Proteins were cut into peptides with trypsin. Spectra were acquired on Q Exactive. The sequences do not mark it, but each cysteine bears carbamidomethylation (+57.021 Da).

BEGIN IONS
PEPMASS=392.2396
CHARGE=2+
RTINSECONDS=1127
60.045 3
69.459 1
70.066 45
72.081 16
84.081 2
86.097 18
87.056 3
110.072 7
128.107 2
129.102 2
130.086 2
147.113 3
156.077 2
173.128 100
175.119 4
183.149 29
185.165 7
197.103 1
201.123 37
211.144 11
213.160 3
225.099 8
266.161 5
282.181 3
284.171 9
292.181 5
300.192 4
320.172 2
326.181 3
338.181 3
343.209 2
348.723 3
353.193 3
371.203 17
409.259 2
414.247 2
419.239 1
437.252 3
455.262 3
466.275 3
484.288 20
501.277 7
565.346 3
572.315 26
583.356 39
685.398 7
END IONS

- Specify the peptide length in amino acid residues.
  Residue count: 7.

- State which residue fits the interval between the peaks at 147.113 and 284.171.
  The spacing of 137.058 matches histidine (H), whose residue mass is 137.059.

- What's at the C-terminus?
  K, that is, lysine.

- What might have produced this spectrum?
  SLVISHK
How sure: near certain

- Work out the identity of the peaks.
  {"y1": 147.113, "y2": 284.171, "y3": 371.203, "y4": 484.288, "y5": 583.356, "y5²⁺": 292.181, "y6²⁺": 348.723, "b2": 201.123, "b3": 300.192, "y1-H2O": 129.102, "y1-NH3": 130.086, "y2-H2O": 266.161, "y3-H2O": 353.193, "y4-H2O": 466.275, "y5-H2O": 565.346, "b3-H2O": 282.181, "a1": 60.045, "a2": 173.128, "int. LV-CO": 185.165, "int. SH-CO": 197.103, "int. LV": 213.160, "int. SH": 225.099, "int. ISH-H2O": 320.172, "int. ISH": 338.181, "int. VISH": 437.252, "immonium V": 72.081, "immonium K-NH3": 84.081, "immonium L/I": 86.097, "immonium H": 110.072}

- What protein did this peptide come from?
  Carbonic anhydrase (LMG27198_00610, A0A9W6GQH5, Methylocystis echinoides), residues 73 to 79 (other genes whose proteins hold it: 1).